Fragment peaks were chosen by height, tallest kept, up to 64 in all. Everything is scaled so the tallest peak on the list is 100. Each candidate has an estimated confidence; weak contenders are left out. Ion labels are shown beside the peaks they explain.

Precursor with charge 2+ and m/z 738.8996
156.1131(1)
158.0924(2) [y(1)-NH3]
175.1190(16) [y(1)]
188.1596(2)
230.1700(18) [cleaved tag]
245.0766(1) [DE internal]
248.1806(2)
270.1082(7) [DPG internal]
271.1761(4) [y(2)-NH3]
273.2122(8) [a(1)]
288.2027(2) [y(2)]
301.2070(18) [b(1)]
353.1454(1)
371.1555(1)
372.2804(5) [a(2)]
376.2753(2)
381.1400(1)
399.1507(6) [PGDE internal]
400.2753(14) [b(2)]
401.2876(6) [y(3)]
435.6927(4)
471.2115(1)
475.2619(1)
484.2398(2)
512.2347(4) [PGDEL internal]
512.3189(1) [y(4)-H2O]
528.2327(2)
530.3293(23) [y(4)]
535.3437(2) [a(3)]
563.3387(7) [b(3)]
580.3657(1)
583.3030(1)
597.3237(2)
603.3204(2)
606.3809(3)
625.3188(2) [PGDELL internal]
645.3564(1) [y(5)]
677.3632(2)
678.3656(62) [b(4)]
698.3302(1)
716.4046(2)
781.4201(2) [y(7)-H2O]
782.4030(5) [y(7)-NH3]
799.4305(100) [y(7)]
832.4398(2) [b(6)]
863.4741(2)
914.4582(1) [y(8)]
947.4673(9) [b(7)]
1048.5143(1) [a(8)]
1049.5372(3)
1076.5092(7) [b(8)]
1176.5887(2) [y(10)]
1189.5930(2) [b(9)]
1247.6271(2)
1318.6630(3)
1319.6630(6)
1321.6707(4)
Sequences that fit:
1) (tmt)-AVYDPGDELLR	high, 99%
Mods: a TMT 6/10/11-plex tag on the N-terminus
Mass error: +1.6 ppm
Bonds covered: 9 of 10
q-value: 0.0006
Protein: HL01609p (Dmel\CG7191, Q9VLX6)
Position in protein: 89-99
Organism: Drosophila melanogaster
Another precursor seems to contribute: (tmt)-THDDDGANLGEFLQAGATR (3+, m/z 739.70): y(5) 475.2619, b(3) 583.3030, y(6) 603.3204, b(4) 698.3302, y(7) 716.4046, y(8) 863.4741, y(10) 1049.5372

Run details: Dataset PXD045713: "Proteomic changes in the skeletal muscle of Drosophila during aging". The sample comes from Drosophila melanogaster. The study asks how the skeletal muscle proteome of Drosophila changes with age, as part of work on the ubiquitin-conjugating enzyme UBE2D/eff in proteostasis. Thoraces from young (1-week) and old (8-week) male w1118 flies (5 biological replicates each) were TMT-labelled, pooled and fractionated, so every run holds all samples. Recorded for this sample: run type: fraction series; strain: w1118; material: thorax (skeletal muscle), male; mixed conditions: age 1 week and 8 weeks; fraction: 7. Cleaved with trypsin. Acquisition: HCD on Orbitrap Fusion.